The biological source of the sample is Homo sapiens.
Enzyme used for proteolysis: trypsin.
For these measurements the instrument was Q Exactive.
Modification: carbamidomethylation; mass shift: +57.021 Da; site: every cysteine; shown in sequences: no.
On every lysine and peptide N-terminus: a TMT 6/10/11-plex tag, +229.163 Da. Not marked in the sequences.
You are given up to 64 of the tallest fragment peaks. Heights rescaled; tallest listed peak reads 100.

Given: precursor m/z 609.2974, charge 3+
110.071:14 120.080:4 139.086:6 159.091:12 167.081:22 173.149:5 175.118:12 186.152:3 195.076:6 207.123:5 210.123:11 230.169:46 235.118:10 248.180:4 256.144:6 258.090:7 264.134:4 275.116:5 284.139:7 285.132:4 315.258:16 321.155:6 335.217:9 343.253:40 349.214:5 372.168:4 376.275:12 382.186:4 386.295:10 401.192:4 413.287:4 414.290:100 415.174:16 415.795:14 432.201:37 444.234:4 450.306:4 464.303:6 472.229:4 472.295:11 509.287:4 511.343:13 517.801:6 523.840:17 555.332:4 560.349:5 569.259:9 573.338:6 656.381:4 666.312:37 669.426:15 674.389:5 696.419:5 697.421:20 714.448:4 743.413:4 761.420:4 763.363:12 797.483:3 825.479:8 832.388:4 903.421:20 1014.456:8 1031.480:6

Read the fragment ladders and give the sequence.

The precursor has m/z 609.2974 and charge 3+, which gives a neutral mass of 1824.870 Da.

y ions, from the C-terminus, starting at water plus a proton (19.018):
y1 175.118: +156.100 = R
y3 432.201: +257.083 = maybe C(+57.02) + P, or E + Q; order not shown
y4 569.259: +137.058 = H
y5 666.312: +97.053 = P
y6 763.363: +97.051 = P
Beyond the last y ion, up to the whole peptide (MH+): 1062.51 = a gap that this step does not resolve

b fragments, read from the N-terminus, starting with one proton (1.007):
b1 343.253: +342.246 = L/I with the terminal +229.16
b2 414.290: +71.037 = A
b3 511.343: +97.053 = P
b4 697.421: +186.078 = W
b5 825.479: +128.058 = Q

Joining the ladders at b 825.479 and y 763.363: 238.04 = a gap that this step does not resolve

Reading, N- to C-terminus: LAPWQ[238.04]PPH[257.083]R (unresolved stretches are given as masses). L is written for L/I.

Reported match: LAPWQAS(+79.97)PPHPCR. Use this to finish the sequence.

AS(+79.97) accounts for the 238.04 gap (calc. 238.035).
PC(+57.02) accounts for the 257.083 gap (calc. 257.083).
The whole peptide comes to 1824.870 Da, against 1824.870 measured.

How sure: confident
Ions assigned:
110.071	imm(H)
159.091	imm(W)
175.118	y1
207.123	int PH-28
230.169	intact tag
235.118	int PH
256.144	int PW-28
258.090	int PC
284.139	int PW
285.132	y4(2+)
315.258	a1
343.253	b1
382.186	y6(2+)
386.295	a2
414.290	b2
415.174	y3-17
432.201	y3
511.343	b3
569.259	y4
666.312	y5
669.426	a4
697.421	b4
763.363	y6
797.483	a5
825.479	b5
832.388	y7-98
903.421	y8-98
1031.480	y9-98